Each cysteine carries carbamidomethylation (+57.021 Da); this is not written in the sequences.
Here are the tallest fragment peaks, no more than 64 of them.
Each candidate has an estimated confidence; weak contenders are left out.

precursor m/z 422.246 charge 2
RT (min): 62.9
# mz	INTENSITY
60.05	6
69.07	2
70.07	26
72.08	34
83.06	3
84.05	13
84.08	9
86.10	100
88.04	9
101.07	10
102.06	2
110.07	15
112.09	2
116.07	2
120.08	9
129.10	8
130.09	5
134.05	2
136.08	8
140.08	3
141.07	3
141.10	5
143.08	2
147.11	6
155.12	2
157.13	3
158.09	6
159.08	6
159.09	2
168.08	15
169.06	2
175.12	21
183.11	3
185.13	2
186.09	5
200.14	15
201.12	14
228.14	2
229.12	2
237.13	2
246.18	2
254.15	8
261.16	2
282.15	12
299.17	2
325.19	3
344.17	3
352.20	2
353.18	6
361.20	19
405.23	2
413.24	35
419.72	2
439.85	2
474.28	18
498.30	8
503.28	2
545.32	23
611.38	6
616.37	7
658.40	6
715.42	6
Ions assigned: 84.05 imm. Q-NH3, 86.10 imm. L/I, 101.07 a1, 112.09 imm. R-NH3, 157.13 int LA-CO, 158.09 a2, 159.09 imm. W, 168.08 b2-H2O, 169.06 b2-NH3, 175.12 y1, 185.13 int LA, 186.09 b2, 282.15 b3-NH3, 299.17 b3, 344.17 y2-NH3, 352.20 b4-H2O, 353.18 b4-NH3, 361.20 y2, 413.24 parent-H2O²⁺, 474.28 y3, 545.32 y4, 658.40 y5, 715.42 y6
Possible identities:
#1 QGLALWR (high, 99%)
Modifications: none; Calculated mass: 842.4763 Da; Share of listed intensity explained: 56%; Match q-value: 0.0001; Protein's organism: Paracoccus denitrificans; Order taken from the database: none

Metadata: Biological source: Paracoccus denitrificans PD1222. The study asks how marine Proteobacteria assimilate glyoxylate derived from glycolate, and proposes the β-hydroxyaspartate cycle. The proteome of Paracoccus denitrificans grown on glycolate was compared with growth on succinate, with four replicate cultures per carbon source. Experimental condition: strain: PD1222; material: cells; time: mid-exponential phase; extract: SDS lysate, tryptic peptides (SP3). Digestion: trypsin. MS instrument: Q Exactive.